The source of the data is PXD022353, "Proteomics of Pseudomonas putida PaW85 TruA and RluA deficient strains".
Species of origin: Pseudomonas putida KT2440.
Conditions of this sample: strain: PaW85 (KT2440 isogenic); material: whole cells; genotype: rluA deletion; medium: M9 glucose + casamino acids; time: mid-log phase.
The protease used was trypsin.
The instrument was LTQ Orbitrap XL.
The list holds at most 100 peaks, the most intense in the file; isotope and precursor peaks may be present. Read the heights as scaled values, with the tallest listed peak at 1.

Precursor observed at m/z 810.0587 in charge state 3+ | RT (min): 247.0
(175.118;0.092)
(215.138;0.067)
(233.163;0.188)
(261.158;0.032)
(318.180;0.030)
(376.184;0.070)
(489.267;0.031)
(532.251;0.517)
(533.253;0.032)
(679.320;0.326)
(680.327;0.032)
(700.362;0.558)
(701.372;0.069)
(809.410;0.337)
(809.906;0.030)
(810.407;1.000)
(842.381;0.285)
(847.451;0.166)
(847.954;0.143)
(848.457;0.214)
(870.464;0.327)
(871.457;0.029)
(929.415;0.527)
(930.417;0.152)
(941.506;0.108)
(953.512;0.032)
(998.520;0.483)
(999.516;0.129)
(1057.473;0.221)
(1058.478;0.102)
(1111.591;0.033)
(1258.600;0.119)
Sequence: FIGVGGPLMEAEGLQSYFPMER
P(correct): 0.90
PTMs: none | Elemental formula: C110H166N26O32S2 | Calculated mass: 2427.1603 Da | Explained intensity: 41% | Cleavages seen: 9 of 21 | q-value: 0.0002 | Measured neutral mass: 2427.154 Da
Explained peaks:
* 175.118 = y(1) +R
* 532.251 = y(4) +PME
* 679.320 = y(5) +F
* 842.381 = y(6) +Y
* 929.415 = y(7) +S
* 1057.473 = y(8) +Q
* 261.158 = b(2) +FI
* 318.180 = b(3) +G
* 1258.600 = b(13)
* 233.163 = a(2)
* 533.253 = y(4) iso1
* 680.327 = y(5) iso1
* 930.417 = y(7) iso1
* 1058.478 = y(8) iso1